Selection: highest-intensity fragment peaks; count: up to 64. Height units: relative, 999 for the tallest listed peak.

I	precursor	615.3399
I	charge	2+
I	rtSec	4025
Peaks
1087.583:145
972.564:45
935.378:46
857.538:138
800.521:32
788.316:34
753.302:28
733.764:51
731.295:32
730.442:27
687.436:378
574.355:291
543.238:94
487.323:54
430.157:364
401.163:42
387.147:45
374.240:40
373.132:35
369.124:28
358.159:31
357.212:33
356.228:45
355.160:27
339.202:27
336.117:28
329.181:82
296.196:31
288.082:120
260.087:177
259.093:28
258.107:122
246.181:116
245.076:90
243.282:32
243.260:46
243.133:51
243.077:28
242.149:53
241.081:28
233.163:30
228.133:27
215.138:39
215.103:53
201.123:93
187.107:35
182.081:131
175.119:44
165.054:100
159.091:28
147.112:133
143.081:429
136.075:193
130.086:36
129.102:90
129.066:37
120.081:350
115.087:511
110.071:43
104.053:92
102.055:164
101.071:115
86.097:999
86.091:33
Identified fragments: [(147.112, "y1 +K"), (246.181, "y2 +V"), (374.240, "y3 +Q"), (487.323, "y4 +L"), (574.355, "y5 +S"), (687.436, "y6 +I"), (800.521, "y7 +L"), (857.538, "y8 +G"), (972.564, "y9 +D"), (1087.583, "y10 +D"), (143.081, "b1 +[Carbamyl]-V"), (258.107, "b2 +D"), (373.132, "b3 +D"), (430.157, "b4 +G"), (543.238, "b5 +L"), (129.102, "y1-H2O"), (130.086, "y1-NH3"), (356.228, "y3-H2O"), (357.212, "y3-NH3"), (115.087, "a1"), (201.123, "IS internal"), (228.133, "QV internal"), (242.149, "LQ internal"), (288.082, "DDG internal"), (329.181, "SLQ internal"), (401.163, "DDGL internal"), (86.097, "L/I immonium"), (101.071, "Q immonium")]
First choice: [Carbamyl]-VDDGLISLQVK - 0.99
Modified residues: carbamylation on the N-terminus | Precursor mass error: -0.9 ppm | From protein: Pyruvate kinase PKM (PKM, P14618) | Organism: Homo sapiens | Neutral mass: 1228.665 Da | Order taken from the database: none

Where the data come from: Sample species: Homo sapiens. Method used for fragmentation: HCD.